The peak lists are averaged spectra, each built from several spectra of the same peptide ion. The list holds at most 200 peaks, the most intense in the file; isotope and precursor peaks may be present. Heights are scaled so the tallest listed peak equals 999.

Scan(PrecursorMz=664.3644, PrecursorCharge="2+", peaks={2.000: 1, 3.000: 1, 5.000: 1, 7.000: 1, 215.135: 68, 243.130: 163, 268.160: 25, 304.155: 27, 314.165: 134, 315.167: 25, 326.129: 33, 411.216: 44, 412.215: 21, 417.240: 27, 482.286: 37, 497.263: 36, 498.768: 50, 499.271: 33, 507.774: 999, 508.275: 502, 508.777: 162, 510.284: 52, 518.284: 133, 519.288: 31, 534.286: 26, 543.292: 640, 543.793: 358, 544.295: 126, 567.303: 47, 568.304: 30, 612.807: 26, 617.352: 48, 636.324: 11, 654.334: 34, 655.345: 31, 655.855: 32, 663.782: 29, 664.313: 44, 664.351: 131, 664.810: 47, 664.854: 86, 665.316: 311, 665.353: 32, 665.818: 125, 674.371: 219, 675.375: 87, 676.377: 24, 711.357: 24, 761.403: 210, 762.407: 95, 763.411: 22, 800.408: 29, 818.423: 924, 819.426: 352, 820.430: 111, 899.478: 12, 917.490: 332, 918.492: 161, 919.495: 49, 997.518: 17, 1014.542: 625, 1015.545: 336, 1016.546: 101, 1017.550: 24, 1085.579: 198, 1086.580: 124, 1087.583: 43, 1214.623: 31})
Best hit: LEAPVGSGVTIER
Assignment confidence: almost certain, 99%
Modified residues: none | Molecular formula: C57H98N16O20 | Explained intensity: 92%
Peak annotations: a(2) 215.135, b(2) 243.130, int. APV 268.160, y(2) 304.155, b(3) 314.165, b(3)+i 315.167, b(4) 411.216, b(4)+i 412.215, y(3) 417.240, a(5) 482.286, int. PVGSGV 497.263, y(10)-H2O^2 498.768, y(10)-H2O^2+i 499.271, y(10)^2 507.774, y(10)^2+i 508.275, y(10)^2+2i 508.777, b(5) 510.284, y(4) 518.284, y(4)+i 519.288, y(11)-H2O^2 534.286, y(11)^2 543.292, y(11)^2+i 543.793, y(11)^2+2i 544.295, b(6) 567.303, b(6)+i 568.304, y(5) 617.352, b(7)-H2O 636.324, b(7) 654.334, parent^2 664.351, parent^2+i 664.854, parent^2+2i 665.353, y(6) 674.371, y(6)+i 675.375, y(6)+2i 676.377, b(8) 711.357, y(7) 761.403, y(7)+i 762.407, y(7)+2i 763.411, y(8)-H2O 800.408, y(8) 818.423, y(8)+i 819.426, y(8)+2i 820.430, y(9)-H2O 899.478, y(9) 917.490, y(9)+i 918.492, y(9)+2i 919.495, y(10)-NH3 997.518, y(10) 1014.542, y(10)+i 1015.545, y(10)+2i 1016.546, y(10)+3i 1017.550, y(11) 1085.579, y(11)+i 1086.580, y(11)+2i 1087.583, y(12) 1214.623

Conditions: Origin (species): Zea mays. Precursor fragmentation: CID.